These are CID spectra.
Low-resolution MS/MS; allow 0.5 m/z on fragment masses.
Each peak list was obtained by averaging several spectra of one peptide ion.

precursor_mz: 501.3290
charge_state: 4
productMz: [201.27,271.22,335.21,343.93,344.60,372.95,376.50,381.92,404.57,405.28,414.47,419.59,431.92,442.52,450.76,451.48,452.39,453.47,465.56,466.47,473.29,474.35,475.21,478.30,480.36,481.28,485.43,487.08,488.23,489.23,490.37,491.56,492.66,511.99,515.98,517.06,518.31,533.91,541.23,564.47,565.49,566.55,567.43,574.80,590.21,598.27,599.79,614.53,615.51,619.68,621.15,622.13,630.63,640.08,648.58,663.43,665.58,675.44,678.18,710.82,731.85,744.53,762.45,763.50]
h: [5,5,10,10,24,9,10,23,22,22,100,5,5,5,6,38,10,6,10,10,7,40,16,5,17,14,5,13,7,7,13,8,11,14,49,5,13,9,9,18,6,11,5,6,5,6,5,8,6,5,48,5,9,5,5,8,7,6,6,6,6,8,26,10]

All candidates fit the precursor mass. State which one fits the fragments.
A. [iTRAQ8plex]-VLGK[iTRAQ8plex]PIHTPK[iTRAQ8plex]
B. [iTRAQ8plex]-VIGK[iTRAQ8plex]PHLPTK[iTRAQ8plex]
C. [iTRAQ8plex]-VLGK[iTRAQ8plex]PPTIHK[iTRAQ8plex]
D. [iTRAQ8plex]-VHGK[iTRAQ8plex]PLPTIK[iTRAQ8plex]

It's D: [iTRAQ8plex]-VHGK[iTRAQ8plex]PLPTIK[iTRAQ8plex]. b and y ions with a match: 9 for A, 12 for B, 7 for C and 20 for D.

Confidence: 0.99
Interpreted peaks:
m/z 451.48: y1 +K[iTRAQ8plex]
m/z 665.58: y3 +TI
m/z 762.45: y4 +P
m/z 381.92: y4^2
m/z 487.08: y6^2 +PL
m/z 533.91: y9^3 +HGK[iTRAQ8plex]
m/z 404.57: b1 +[iTRAQ8plex]-V
m/z 515.98: b4^2 +HGK[iTRAQ8plex]
m/z 621.15: b6^2 +PL
m/z 414.47: b6^3
m/z 518.31: b9^3 +PTI
m/z 744.53: y4-H2O
m/z 564.47: y2 or b5^2
m/z 452.39: y1 isotope
m/z 763.50: y4 isotope